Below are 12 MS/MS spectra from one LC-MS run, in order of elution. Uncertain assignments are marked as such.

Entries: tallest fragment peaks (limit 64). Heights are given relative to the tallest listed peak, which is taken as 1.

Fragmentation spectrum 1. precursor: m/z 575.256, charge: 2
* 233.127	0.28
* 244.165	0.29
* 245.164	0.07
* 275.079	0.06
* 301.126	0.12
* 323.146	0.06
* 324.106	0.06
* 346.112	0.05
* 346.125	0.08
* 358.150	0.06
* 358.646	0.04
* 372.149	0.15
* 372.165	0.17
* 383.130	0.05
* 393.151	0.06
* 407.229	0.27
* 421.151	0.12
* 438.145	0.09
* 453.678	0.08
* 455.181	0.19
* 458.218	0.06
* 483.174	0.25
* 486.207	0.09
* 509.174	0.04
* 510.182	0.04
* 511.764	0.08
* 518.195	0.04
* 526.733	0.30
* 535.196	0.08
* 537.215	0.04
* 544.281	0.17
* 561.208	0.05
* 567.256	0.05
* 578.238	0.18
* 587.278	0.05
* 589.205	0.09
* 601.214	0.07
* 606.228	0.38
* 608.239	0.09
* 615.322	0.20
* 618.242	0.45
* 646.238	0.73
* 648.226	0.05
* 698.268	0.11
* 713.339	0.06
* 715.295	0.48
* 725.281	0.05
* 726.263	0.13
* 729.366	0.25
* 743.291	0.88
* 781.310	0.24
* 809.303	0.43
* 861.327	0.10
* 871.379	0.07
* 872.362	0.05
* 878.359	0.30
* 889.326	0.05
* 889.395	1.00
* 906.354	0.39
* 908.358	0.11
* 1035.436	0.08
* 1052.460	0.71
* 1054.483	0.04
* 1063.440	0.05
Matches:
* PYC(+57.02)NAHYPK (confidence 99%)
Modified residues: carbamidomethylation on C3 | Measured neutral mass: 1148.497 Da
Fragment ions: y7 at 889.395; b6 at 743.291; y8 at 1052.460; a6 at 715.295; b7 at 906.354; b5 at 606.228; a7 at 878.359; y8^2 at 526.733; y2 at 244.165; a2 at 233.127; y3 at 407.229; int C(+57.02)NAH at 483.174; y6 at 729.366; y5 at 615.322; a5 at 578.238; y4 at 544.281; int AHY at 372.165; b6^2 at 372.149; b6-17 at 726.263; b3 at 421.151; b5-17 at 589.205; int YC(+57.02)N at 438.145; int NAHY at 486.207; b7^2 at 453.678; b4 at 535.196; y8-17 at 1035.436; int NAH at 323.146; int C(+57.02)N at 275.079; b6-18 at 725.281; b7-17 at 889.326; y7-17 at 872.362

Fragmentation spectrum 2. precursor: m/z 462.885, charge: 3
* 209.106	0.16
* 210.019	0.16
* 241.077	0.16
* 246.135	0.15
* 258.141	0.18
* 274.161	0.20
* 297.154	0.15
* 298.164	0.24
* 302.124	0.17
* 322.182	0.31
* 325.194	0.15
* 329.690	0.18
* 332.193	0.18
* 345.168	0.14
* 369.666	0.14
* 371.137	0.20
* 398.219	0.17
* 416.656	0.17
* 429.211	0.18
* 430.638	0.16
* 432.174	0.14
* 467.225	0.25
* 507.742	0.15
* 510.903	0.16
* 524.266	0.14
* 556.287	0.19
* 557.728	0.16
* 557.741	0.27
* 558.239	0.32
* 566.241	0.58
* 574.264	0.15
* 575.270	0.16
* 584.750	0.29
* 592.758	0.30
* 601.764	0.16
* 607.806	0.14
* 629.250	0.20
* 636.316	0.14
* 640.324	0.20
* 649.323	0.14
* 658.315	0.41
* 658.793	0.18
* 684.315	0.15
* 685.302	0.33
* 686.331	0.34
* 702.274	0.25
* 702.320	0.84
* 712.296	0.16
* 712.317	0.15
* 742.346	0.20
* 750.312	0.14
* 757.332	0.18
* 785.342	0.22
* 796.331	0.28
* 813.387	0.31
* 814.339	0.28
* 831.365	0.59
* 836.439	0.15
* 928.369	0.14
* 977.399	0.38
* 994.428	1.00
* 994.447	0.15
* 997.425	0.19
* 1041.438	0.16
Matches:
* AIAHYEQQ(-17.03)MGQK (confidence 65%)
Measured neutral mass: 1385.633 Da
Fragment ions: y8 at 994.428; y6 at 702.320; y7 at 831.365; y9^2 at 566.241; y11^2 at 658.315; y8-17 at 977.399; y6-17 at 685.302; b7 at 813.387; y10-18^2 at 592.758; y7-17 at 814.339; int QQ(-17.03)M at 371.137; b5 at 556.287; y2-17 at 258.141; y3 at 332.193; y10^2 at 601.764; y5 at 574.264

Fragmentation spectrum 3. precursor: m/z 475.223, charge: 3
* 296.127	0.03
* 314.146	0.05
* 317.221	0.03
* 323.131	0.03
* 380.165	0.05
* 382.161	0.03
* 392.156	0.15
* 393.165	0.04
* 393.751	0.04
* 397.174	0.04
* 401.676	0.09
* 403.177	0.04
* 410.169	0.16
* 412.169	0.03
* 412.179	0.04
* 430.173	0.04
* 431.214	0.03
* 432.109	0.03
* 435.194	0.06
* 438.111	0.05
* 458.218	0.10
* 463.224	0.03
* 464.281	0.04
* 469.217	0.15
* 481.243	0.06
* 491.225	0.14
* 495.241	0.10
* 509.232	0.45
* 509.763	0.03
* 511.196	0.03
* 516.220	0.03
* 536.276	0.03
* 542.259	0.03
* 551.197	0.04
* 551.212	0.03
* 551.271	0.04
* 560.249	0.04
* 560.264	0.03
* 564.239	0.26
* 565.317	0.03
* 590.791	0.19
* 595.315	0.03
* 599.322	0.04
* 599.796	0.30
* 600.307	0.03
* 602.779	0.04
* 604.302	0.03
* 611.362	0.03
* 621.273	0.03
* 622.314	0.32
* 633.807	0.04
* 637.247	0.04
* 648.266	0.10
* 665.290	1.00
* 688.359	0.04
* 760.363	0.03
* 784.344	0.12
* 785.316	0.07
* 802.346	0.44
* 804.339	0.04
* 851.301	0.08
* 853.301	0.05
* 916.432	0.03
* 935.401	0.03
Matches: no confident match
Measured neutral mass: 1422.647 Da

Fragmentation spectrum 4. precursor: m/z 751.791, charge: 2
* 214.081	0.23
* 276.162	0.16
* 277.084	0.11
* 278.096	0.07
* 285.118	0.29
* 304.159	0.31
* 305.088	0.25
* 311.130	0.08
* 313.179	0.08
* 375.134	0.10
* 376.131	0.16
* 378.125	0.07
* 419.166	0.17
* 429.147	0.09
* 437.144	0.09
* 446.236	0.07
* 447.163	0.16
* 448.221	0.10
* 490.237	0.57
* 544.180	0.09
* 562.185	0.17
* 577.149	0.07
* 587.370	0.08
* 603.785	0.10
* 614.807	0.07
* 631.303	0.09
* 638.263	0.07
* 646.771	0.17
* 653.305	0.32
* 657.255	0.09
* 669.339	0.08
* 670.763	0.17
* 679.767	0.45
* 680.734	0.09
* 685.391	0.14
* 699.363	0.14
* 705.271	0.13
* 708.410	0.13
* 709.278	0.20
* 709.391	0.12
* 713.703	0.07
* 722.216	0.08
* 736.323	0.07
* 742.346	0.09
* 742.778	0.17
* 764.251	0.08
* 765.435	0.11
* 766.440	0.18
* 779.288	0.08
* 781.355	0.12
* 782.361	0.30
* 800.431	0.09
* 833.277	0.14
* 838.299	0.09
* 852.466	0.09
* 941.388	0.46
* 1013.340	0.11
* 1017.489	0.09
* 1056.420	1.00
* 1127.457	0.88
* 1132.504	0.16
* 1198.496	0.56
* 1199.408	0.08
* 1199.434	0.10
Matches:
* SGC(+57.02)AADC(+57.02)QYWER (confidence 99%)
Modified residues: carbamidomethylation on C3 and carbamidomethylation on C7 | Measured neutral mass: 1501.567 Da | Peptide ends: one end was not made by the enzyme
Fragment ions: y7 at 1056.420; y8 at 1127.457; y3 at 490.237; y9 at 1198.496; y6 at 941.388; y10^2 at 679.767; y4 at 653.305; y2 at 304.159; b3 at 305.088; b6 at 562.185; y10-18^2 at 670.763; precursor-18^2 at 742.778; a5 at 419.166; b5 at 447.163; b4 at 376.131; y5 at 781.355; b9 at 1013.340; b10 at 1199.434; b6-18 at 544.180; b5-18 at 429.147; b7 at 722.216

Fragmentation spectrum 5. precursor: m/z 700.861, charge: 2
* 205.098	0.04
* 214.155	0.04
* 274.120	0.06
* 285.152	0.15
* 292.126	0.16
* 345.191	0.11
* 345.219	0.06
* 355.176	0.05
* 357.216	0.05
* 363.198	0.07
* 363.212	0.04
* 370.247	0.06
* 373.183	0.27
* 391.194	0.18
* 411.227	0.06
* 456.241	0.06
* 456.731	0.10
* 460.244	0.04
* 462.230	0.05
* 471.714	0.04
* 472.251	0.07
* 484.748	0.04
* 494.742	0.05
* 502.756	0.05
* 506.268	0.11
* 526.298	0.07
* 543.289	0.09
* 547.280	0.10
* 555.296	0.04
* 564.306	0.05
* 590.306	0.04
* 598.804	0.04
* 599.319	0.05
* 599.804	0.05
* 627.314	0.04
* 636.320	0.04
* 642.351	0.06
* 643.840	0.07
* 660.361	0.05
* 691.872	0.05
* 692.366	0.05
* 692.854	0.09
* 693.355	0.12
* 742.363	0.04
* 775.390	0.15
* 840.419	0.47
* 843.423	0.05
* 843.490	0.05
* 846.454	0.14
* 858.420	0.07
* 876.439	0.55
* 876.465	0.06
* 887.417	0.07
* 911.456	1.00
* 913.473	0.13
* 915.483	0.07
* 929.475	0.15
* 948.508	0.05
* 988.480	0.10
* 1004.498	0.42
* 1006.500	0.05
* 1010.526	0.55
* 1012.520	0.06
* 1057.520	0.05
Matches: no reliable match
Measured neutral mass: 1399.707 Da

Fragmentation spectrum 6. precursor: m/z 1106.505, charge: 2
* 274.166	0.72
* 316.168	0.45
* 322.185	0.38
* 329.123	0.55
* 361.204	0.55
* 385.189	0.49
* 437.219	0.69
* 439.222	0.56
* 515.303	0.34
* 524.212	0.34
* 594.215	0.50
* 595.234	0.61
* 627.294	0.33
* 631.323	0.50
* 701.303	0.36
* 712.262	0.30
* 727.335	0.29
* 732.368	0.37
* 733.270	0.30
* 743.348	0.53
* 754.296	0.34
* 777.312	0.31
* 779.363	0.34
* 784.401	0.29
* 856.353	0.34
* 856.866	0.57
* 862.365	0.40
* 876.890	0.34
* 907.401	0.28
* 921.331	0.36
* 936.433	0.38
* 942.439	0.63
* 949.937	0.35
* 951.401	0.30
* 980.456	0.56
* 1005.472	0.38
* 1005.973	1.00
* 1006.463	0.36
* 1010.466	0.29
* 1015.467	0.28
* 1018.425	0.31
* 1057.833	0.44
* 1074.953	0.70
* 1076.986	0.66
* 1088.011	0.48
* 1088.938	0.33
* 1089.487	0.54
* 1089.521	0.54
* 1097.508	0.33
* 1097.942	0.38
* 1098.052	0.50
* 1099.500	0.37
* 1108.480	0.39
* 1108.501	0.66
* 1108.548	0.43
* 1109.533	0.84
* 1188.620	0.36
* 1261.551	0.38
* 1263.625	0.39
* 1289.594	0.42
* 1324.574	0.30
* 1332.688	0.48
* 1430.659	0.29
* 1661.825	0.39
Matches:
* AMLSGPGQFAENETNEVN(+0.98)FR (confidence 75%)
Measured neutral mass: 2210.995 Da
Fragment ions: b10-18 at 942.439; b11 at 1089.487; b4-18 at 385.189; b3 at 316.168; y2 at 322.185; y6 at 779.363; y15^2 at 876.890

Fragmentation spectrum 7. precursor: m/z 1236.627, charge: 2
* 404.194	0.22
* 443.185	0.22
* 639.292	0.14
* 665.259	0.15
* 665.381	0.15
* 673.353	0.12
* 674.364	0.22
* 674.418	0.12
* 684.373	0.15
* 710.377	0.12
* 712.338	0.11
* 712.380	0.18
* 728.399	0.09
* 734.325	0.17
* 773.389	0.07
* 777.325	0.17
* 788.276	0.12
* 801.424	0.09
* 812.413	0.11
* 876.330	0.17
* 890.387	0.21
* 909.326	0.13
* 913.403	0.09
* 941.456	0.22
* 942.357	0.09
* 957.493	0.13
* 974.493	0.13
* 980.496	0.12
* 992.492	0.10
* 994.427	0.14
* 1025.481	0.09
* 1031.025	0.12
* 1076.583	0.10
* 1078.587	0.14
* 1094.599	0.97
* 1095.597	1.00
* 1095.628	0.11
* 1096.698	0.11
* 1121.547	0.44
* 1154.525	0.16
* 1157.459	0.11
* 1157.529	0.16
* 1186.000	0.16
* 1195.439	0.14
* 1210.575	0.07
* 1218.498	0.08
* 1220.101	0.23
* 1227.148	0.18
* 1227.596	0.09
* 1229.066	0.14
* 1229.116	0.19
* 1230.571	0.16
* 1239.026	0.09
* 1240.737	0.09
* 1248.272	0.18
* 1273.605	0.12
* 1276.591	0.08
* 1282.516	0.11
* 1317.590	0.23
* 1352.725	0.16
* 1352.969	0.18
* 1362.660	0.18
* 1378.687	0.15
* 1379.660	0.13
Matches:
* NVSINTVTYEWAPPVQNQALAR(+0.98) (confidence 35%)
* NVSINTVTYEWAPPVQN(+0.98)QALAR (confidence 30%)
* NVSINTVTYEWAPPVQNQ(+0.98)ALAR (confidence 10%)
Same sequence; the site is what is uncertain.
Measured neutral mass: 2471.239 Da
Fragment ions for the first candidate: y10+i at 1095.597; y10 at 1094.599; b10 at 1121.547; b12 at 1378.687; b9-18 at 974.493; b7-18 at 710.377; y6 at 673.353; b8-17 at 812.413; b9 at 992.492; y7 at 801.424; b7 at 728.399

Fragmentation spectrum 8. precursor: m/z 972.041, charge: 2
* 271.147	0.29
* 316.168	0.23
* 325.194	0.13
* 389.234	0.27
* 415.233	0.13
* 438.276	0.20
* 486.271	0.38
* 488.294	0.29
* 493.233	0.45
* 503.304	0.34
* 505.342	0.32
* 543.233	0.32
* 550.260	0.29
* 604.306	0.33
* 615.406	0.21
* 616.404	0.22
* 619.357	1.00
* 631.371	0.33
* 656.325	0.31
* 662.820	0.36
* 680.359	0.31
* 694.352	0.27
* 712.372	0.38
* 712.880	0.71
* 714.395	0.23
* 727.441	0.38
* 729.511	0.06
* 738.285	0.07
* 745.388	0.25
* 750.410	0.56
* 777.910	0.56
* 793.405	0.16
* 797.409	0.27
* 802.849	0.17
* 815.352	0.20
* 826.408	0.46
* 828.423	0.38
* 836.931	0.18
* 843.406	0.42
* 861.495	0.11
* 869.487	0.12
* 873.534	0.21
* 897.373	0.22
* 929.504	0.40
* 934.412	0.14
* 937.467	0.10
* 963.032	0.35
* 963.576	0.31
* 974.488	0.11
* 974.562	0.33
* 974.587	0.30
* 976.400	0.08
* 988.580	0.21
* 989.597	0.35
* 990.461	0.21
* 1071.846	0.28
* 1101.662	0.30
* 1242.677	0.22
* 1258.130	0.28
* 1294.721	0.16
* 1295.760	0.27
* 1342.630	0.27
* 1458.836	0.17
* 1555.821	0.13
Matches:
* MLAVAYGHIDAVSLLLEK (confidence 45%)
Measured neutral mass: 1942.067 Da
Fragment ions: y11^2 at 619.357; b15^2 at 777.910; b8 at 843.406; b5 at 486.271; b14-18^2 at 712.372; precursor-18^2 at 963.032; y3 at 389.234; b3 at 316.168; y5 at 615.406; y12 at 1294.721; b4 at 415.233

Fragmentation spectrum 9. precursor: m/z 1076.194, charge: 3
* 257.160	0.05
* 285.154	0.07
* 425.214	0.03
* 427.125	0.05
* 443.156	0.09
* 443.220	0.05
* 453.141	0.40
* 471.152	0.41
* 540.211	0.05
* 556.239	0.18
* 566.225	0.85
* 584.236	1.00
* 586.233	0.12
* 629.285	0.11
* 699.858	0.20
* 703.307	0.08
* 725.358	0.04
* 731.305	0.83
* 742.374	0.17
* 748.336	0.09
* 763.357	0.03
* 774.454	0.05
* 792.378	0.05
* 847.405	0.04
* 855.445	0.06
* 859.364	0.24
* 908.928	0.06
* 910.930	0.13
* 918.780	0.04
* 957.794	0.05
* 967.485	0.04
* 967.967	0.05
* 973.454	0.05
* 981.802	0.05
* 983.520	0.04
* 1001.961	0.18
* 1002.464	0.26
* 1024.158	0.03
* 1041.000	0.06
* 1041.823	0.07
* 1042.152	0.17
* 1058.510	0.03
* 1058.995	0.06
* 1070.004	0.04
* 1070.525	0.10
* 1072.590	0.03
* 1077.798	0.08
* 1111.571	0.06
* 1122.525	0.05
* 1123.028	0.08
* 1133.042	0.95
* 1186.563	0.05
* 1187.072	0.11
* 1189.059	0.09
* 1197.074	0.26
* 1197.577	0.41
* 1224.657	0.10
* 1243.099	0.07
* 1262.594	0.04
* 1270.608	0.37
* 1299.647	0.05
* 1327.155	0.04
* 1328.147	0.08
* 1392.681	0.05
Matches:
* VGQASGELLQQIGESDTDPHFQDALMQLAK (confidence 90%)
Modified residues: none | Measured neutral mass: 3225.560 Da | Peptide ends: one end was not made by the enzyme
Fragment ions: y18^2+i at 1002.464; y12^2 at 699.858; y18^2 at 1001.961; b8 at 742.374; y21^2+i at 1187.072; b7 at 629.285; precursor-17^3 at 1070.525; b12 at 1224.657; y20^2+i at 1123.028; b3 at 285.154; y22^2 at 1243.099; b9 at 855.445; b11 at 1111.571; y16^2 at 908.928; y23^2 at 1299.647; y25^2 at 1392.681; y17^2 at 973.454; b5 at 443.220; y21^2 at 1186.563; y20^2 at 1122.525; a3 at 257.160; y7 at 774.454; b24^2 at 1262.594; b8-17 at 725.358; b10 at 983.520; b5-18 at 425.214; y19^2 at 1058.510; y28^3 at 1024.158

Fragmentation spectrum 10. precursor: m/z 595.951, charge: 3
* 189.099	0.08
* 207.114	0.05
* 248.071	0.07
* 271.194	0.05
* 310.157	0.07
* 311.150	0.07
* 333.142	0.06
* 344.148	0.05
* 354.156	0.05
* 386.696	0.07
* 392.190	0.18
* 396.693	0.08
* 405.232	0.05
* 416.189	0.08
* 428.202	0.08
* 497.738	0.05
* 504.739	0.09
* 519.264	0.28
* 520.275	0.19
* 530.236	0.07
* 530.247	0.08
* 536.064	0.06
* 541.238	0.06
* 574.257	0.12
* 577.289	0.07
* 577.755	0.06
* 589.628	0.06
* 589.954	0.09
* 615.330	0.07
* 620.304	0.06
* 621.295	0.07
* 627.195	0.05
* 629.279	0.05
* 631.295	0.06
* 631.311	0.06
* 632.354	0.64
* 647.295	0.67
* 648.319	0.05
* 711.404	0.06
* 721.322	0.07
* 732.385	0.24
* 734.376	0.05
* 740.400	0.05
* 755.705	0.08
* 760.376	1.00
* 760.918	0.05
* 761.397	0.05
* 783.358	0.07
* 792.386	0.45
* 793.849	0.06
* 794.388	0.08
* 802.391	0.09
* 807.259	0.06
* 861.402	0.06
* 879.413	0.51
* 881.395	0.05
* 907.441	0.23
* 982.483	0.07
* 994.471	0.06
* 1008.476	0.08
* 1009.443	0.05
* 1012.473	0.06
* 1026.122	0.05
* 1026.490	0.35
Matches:
* SGRC(+57.02)WIFSC(+57.02)LNVMR (confidence 90%)
Modified residues: carbamidomethylation on C4 and carbamidomethylation on C9 | Measured neutral mass: 1784.831 Da | Peptide ends: one end was not made by the enzyme
Fragment ions: y5 at 632.354; y7 at 879.413; y6 at 792.386; y8 at 1026.490; y4 at 519.264; b7 at 907.441; y8-18^2 at 504.739; precursor-18^3 at 589.954; y6^2 at 396.693; y8-18 at 1008.476; y5-17 at 615.330; b9^2 at 577.755; y7-18 at 861.402; b8 at 994.471; y3 at 405.232; b8^2 at 497.738; y8-17 at 1009.443

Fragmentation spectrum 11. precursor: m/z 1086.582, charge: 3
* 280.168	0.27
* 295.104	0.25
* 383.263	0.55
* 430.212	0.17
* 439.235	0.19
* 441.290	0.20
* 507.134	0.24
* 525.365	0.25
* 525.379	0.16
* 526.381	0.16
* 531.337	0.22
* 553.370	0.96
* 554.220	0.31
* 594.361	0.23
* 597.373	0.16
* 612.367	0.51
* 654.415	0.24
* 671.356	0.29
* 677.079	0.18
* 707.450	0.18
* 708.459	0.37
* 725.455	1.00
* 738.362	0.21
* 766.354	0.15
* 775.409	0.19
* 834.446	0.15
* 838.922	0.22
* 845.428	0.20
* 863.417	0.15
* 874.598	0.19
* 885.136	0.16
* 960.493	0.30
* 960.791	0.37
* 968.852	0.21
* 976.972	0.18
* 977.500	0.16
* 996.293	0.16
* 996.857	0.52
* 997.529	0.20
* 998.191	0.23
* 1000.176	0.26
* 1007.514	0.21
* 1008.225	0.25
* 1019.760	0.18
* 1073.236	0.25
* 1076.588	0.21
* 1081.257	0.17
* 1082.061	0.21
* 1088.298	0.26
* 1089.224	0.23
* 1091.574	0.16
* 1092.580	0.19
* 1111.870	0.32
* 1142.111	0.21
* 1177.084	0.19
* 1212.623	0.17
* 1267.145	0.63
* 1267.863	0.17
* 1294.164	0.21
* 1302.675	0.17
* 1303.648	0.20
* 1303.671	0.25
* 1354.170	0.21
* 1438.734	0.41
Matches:
* LGVLGITAPVQYGGSGLGYLEHVLVMEEISR (confidence 50%)
Measured neutral mass: 3256.724 Da
Fragment ions: b8 at 725.455; b6 at 553.370; y23^2 at 1267.145; b4 at 383.263; y28^3 at 996.857; y11^2 at 671.356; b7 at 654.415; y24-17^2 at 1294.164; y7-18 at 845.428; b8-18 at 707.450; y24^2 at 1302.675; y10 at 1212.623; a6 at 525.379; y7 at 863.417

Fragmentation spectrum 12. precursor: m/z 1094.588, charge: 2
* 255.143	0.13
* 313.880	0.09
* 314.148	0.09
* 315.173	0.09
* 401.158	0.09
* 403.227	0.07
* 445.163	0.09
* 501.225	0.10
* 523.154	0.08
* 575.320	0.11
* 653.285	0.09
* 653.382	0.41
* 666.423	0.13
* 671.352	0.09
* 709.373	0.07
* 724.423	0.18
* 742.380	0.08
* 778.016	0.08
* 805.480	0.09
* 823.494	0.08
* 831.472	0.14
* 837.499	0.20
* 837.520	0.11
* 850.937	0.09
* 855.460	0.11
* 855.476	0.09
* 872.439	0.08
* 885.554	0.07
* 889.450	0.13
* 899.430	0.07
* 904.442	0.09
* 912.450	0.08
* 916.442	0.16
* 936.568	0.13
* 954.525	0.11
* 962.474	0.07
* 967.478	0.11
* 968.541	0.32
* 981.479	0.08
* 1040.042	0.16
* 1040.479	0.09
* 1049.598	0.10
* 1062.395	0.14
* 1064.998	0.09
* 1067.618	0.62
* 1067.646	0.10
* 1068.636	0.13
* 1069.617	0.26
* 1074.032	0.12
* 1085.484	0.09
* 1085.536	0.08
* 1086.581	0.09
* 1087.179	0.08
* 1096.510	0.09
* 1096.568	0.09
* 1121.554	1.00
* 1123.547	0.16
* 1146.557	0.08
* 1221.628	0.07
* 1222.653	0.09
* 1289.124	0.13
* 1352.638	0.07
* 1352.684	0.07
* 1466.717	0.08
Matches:
* IPSILEALMVPTSQGFTEVR (confidence 45%)
Measured neutral mass: 2187.161 Da
Fragment ions: y10 at 1121.554; b10 at 1067.618; b6 at 653.382; b9 at 968.541; b8 at 837.499; b7 at 724.423; y16^2 at 889.450; b10-18 at 1049.598; y3 at 403.227

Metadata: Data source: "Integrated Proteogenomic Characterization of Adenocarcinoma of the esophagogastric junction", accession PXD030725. Species sampled: Homo sapiens. Tissue ground under liquid nitrogen, lysed, TCA precipitated, trypsin digested; phosphopeptides enriched by IMAC; nanoElute reversed-phase gradient, timsTOF Pro in PASEF mode. Conditions of this sample: material: esophagogastric junction tissue. The proteins underwent trypsin digestion.